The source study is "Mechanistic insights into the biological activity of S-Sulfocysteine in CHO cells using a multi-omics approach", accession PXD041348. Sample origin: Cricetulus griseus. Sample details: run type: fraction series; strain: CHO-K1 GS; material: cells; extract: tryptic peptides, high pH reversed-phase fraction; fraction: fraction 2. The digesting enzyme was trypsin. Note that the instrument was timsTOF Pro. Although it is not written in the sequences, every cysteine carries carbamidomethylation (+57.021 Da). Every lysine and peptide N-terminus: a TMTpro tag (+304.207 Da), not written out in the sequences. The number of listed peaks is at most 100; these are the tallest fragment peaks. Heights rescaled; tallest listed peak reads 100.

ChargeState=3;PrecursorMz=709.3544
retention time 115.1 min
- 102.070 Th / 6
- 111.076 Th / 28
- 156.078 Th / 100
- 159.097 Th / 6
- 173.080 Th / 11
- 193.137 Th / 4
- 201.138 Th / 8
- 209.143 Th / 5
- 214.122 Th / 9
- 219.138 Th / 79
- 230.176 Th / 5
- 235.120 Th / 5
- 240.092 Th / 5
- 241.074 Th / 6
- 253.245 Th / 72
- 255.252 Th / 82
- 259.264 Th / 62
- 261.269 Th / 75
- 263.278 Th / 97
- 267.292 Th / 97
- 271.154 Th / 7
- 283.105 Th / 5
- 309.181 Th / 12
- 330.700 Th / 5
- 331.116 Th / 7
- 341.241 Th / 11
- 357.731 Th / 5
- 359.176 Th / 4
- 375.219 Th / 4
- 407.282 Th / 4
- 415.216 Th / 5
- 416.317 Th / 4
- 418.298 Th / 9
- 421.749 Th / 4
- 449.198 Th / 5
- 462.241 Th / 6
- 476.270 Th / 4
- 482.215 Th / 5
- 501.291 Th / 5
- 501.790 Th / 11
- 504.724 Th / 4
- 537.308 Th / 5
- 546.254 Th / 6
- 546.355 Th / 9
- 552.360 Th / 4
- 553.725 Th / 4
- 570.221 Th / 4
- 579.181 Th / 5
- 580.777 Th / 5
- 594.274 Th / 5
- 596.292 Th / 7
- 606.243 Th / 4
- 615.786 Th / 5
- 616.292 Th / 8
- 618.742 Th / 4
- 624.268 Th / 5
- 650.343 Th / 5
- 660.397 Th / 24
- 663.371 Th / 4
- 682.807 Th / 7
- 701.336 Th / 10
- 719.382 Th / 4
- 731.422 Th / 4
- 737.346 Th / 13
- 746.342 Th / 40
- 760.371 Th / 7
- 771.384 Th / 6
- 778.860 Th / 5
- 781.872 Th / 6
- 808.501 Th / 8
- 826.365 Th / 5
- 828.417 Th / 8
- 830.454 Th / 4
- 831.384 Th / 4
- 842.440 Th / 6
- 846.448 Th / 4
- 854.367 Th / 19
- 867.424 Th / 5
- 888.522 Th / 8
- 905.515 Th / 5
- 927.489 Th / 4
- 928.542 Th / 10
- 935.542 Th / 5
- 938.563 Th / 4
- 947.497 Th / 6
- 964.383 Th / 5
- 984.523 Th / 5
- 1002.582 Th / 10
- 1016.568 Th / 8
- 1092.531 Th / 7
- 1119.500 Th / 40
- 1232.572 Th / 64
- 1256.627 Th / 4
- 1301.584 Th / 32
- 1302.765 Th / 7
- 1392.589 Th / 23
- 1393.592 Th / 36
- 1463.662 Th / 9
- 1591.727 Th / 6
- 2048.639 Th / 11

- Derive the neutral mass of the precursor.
  Result 2125.041 Da; calc: (m/z − 1.00728) × 3.

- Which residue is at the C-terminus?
  Histidine, written H.

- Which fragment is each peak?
  y1 156.08; b2 596.29; b4 854.37; b6 1119.50; b7 1232.57; b8 1392.59; b9²⁺ 746.34; b11²⁺ 831.38; y2-H2O 235.12; b9-H2O²⁺ 737.35; CVV internal 359.18; b8 iso1 1393.59

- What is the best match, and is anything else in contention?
  MCEEHQLCVVAVLPH (95%)

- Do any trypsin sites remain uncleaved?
  The peptide contains none.

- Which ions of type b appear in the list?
  b2, b4, b6, b7, b8, b9 and b11.

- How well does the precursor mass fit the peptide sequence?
  The computed m/z is 709.3554; the error is therefore -1.4 ppm.